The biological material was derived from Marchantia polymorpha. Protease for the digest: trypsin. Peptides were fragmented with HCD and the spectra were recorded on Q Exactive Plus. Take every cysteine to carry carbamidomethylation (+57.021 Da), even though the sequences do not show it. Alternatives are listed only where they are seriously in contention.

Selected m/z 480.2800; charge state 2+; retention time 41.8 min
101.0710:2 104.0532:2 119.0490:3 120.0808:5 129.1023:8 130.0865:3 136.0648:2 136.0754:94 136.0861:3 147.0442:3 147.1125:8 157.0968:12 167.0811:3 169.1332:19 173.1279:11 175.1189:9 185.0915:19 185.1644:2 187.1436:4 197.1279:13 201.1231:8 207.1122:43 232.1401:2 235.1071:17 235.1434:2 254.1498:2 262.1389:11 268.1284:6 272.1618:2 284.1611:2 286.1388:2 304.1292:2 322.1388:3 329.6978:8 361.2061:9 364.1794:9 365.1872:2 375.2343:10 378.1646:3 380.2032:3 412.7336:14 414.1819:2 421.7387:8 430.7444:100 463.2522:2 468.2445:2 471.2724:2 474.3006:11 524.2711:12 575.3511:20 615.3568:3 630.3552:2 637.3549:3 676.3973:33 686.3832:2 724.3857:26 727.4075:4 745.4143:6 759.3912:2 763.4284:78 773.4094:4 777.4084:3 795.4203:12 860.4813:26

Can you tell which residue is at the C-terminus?
It is arginine (R).

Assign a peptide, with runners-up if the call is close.
VPSTTVSLR 99%

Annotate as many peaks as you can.
  175.1189 y1 +R
  375.2343 y3 +SL
  474.3006 y4 +V
  575.3511 y5 +T
  676.3973 y6 +T
  763.4284 y7 +S
  860.4813 y8 +P
  430.7444 y8++
  197.1279 b2 +VP
  284.1611 b3 +S
  329.6978 y6-H2O++
  745.4143 y7-H2O
  421.7387 y8-H2O++
  468.2445 b5-H2O
  169.1332 a2
  471.2724 p-H2O++
  157.0968 internal PS-CO
  167.0811 internal PS-H2O
  173.1279 internal TV-CO
  185.0915 internal PS
  201.1231 internal TV
  268.1284 internal PST-H2O
  286.1388 internal PST

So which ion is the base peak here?
m/z 430.7444, ion y8++, the last 8 residues (PSTTVSLR), charge 2+.

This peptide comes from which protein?
protein-tyrosine-phosphatase (Mp_6g05440, A0AAF6BNT2), residues 288 to 296 (shared; other genes: 1).

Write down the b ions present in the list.
b2 and b3.

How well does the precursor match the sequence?
The error is +0.7 ppm, given a calculated m/z of 480.2796.